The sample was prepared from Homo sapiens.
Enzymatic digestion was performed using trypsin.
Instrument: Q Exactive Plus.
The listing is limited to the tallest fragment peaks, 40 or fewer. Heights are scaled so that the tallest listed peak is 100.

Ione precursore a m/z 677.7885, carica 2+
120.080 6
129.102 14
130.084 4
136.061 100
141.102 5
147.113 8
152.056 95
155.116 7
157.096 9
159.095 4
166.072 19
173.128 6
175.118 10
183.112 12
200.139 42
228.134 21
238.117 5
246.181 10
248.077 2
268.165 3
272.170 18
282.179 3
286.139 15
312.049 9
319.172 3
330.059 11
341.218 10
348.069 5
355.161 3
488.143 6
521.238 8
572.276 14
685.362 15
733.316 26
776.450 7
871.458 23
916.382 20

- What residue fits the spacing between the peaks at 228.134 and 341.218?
  The two peaks differ by 113.084; this matches leucine or isoleucine (L/I), residue mass 113.084.

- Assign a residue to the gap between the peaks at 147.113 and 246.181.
  Gap of 99.068 observed, consistent with residue mass 99.068 for valine (V).

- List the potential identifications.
  NLLNS(ph)PDC(cam)DVK
Confidence: secure

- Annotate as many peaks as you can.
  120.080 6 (?)
129.102 14 (y1-H2O+)
130.084 4 (y1-NH3+)
136.061 100 (?)
141.102 5 (?)
147.113 8 (y1+)
152.056 95 (?)
155.116 7 (?)
157.096 9 (?)
159.095 4 (?)
166.072 19 (?)
173.128 6 (?)
175.118 10 (?)
183.112 12 (?)
200.139 42 (a2+)
228.134 21 (b2+)
238.117 5 (?)
246.181 10 (y2+)
248.077 2 (?)
268.165 3 (?)
272.170 18 (?)
282.179 3 (?)
286.139 15 (?)
312.049 9 (?)
319.172 3 (?)
330.059 11 (?)
341.218 10 (b3+)
348.069 5 (?)
355.161 3 (?)
488.143 6 (internal-PDC(cam)D)
521.238 8 (y4+)
572.276 14 (?)
685.362 15 (?)
733.316 26 (y6+)
776.450 7 (?)
871.458 23 (?)
916.382 20 (y8-H3PO4+)

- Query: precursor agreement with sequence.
  Against the calculated m/z of 677.7891, the error is -0.8 ppm.